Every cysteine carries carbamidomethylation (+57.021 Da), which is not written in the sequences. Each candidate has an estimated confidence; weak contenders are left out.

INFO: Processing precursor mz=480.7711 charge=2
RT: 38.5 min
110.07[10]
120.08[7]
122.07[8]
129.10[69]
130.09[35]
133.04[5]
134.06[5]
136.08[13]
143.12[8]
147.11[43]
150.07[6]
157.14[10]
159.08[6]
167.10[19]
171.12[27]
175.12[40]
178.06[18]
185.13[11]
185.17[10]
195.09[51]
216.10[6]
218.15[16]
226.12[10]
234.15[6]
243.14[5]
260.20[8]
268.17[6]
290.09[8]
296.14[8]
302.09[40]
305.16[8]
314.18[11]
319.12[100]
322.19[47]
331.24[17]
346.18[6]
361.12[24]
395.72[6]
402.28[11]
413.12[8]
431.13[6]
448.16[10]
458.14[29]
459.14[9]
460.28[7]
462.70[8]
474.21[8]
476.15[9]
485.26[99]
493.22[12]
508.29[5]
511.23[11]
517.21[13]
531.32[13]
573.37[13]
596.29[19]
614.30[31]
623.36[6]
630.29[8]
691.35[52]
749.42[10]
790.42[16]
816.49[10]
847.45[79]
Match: IGVCEAIAK 0.99
Elemental formula: C41H73N11O13S
Explained intensity: 37%
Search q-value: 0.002
From protein: Phosphoglycerate kinase (pgk, A0A5F0N648)
Residues: 332-340
Protein's organism: Carnobacterium divergens
Neutral mass: 959.528 Da
Assigned peaks: 847.45 -> y(8); 129.10 -> y(1)-H2O; 691.35 -> y(6); 147.11 -> y(1); 130.09 -> y(1)-NH3; 171.12 -> b(2); 361.12 -> internal-CEA; 331.24 -> y(3); 218.15 -> y(2); 790.42 -> y(7); 531.32 -> y(5); 402.28 -> y(4); 314.18 -> internal-EAI; 630.29 -> b(6); 143.12 -> a(2); 474.21 -> internal-CEAI; 395.72 -> y(7)++; 346.18 -> y(6)++; 133.04 -> immonium C(cam)

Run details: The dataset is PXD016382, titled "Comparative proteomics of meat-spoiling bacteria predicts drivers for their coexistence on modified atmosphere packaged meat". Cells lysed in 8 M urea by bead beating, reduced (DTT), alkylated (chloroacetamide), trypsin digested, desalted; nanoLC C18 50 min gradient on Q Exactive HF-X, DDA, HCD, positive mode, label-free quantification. Conditions of this sample: material: bacterial cells; medium: meat simulation medium; time: exponential growth phase. Peptides were produced with trypsin as the protease. For these measurements the instrument was Q Exactive HF-X and fragmentation was done by HCD.